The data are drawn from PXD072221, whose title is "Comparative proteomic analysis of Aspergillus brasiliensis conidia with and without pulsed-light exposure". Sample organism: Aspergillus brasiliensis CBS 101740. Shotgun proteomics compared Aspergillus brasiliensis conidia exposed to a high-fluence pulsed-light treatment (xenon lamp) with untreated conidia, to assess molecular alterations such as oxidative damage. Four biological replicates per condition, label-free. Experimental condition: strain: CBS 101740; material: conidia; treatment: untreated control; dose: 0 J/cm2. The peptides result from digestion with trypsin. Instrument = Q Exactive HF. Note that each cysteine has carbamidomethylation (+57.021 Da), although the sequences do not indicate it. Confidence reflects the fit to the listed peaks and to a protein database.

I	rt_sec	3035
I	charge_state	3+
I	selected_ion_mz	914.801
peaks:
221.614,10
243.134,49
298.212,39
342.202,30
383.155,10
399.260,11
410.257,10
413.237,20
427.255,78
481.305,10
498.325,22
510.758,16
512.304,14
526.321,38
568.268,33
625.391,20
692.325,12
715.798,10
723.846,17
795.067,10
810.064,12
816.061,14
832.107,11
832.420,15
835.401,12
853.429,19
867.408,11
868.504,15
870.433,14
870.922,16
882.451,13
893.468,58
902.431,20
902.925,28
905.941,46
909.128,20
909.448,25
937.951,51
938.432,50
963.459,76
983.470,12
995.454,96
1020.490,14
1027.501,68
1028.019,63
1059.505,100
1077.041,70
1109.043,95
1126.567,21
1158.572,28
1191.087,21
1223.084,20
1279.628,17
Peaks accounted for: y7 (1020.490) | y7++ (510.758) | y8++ +D (568.268) | y11++ +PVD (723.846) | y15++ (902.431) | y16++ +A (937.951) | y17++ +D (995.454) | y18++ +K (1059.505) | y19++ +V (1109.043) | y20++ +V (1158.572) | y21++ +E (1223.084) | y22++ +L (1279.628) | b3 +ALL (298.212) | b4 +E (427.255) | b5 +V (526.321) | b6 +V (625.391) | b8 +KD (868.504) | y16-CH4SO++ (905.941) | y17-CH4SO++ (963.459) | y18-CH4SO++ (1027.501) | y19-CH4SO++ (1077.041) | y20-CH4SO++ (1126.567) | y21-CH4SO++ (1191.087) | b17-NH3++ (853.429) | a4 (399.260) | a5 (498.325) | parent-CH4SO+++ (893.468) | parent-NH3+++ (909.128) | internal-LE (243.134) | internal-LEV (342.202) | y15++ isotope (902.925)
Peptide call: ALLEVVKDAATGQPVDDRHYIM(ox)ER (90%)
Elemental formula: C118H192N34O39S
Theoretical neutral mass: 2741.3807 Da
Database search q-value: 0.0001
Protein: linoleate 8R-lipoxygenase (ASPBRDRAFT_127895, A0A1L9UH05)
Taxon: Aspergillus brasiliensis